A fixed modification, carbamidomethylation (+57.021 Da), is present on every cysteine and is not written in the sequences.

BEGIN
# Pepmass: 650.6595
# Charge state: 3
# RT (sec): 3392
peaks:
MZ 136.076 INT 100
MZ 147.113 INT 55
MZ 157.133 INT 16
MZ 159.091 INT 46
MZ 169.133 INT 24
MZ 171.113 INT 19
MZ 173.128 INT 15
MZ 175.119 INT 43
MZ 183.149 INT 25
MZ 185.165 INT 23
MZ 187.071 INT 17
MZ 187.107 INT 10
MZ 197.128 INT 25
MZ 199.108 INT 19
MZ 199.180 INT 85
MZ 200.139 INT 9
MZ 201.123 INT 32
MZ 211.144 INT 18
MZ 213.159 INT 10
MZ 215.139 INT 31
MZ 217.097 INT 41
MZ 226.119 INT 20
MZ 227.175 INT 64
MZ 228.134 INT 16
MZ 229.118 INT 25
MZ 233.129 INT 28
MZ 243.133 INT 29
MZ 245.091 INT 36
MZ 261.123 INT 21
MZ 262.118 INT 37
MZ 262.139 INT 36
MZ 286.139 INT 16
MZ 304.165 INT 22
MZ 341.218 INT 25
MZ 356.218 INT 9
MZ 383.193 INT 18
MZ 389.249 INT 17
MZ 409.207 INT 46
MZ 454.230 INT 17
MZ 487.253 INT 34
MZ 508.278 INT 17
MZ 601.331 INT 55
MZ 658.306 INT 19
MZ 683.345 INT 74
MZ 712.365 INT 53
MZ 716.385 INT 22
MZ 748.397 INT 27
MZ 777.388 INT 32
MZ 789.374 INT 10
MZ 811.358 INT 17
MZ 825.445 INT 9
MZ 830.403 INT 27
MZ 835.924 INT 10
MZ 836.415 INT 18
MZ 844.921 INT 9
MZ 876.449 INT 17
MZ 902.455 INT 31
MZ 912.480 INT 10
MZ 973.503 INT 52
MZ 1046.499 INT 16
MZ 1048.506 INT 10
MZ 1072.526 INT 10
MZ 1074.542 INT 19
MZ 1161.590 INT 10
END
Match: unidentified
Neutral mass: 1948.957 Da

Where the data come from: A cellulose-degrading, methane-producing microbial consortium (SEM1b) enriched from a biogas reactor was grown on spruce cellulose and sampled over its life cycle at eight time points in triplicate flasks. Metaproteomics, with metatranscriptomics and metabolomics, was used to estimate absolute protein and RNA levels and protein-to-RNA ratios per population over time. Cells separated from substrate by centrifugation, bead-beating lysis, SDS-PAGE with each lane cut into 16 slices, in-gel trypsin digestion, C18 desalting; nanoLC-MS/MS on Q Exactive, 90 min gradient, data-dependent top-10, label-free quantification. The sample: organism: SEM1b microbial consortium (Ruminiclostridium thermocellum, Coprothermobacter proteolyticus, Methanothermobacter thermautotrophicus and others); material: cells from culture; medium: spruce cellulose medium; time: 18 h. Proteins were subjected to digestion with trypsin. Precursors were fragmented using HCD; instrument: Q Exactive.